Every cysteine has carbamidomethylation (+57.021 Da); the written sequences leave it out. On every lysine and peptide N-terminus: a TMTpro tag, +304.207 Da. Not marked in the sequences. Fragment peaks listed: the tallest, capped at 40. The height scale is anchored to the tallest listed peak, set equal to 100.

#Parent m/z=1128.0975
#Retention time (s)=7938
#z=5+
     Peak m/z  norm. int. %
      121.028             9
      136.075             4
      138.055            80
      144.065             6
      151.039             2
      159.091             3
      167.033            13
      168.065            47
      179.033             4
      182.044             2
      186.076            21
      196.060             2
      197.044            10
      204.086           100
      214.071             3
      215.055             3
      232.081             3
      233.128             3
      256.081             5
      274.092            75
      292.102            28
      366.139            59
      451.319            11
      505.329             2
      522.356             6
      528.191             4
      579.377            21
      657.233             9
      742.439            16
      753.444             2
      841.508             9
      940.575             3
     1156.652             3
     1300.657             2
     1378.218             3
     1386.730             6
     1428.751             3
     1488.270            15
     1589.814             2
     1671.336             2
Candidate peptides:
1. SITFNETYQDISEVVYGAK carrying about 2864 Da of N-glycan of unsettled composition - 0.90
Precursor neutral mass: 5635.451 Da
Fragment assignments: imm(Y) 136.08 | HexNAc fragment 138.06 | HexNAc fragment 144.07 | HexNAc-2H2O 168.07 | HexNAc-H2O 186.08 | HexNAc 204.09 | HexHexNAc 366.14 | y1 451.32 | b2 505.33 | y2 522.36 | Hex2HexNAc 528.19 | y3 579.38 | y4 742.44 | b4 753.44 | y5 841.51 | y6 940.58 | y8 1156.65 | Y0++ 1386.73 | Y1++ 1488.27 | Y2++ 1589.81

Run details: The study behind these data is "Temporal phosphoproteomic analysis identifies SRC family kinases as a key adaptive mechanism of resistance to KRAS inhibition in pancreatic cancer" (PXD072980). The origin of the sample is Homo sapiens. Sample conditions: strain: Panc 04.03; material: pancreatic cancer cells. Proteins were proteolysed with trypsin. Tandem mass spectra were obtained on Orbitrap Exploris 480 by means of HCD fragmentation.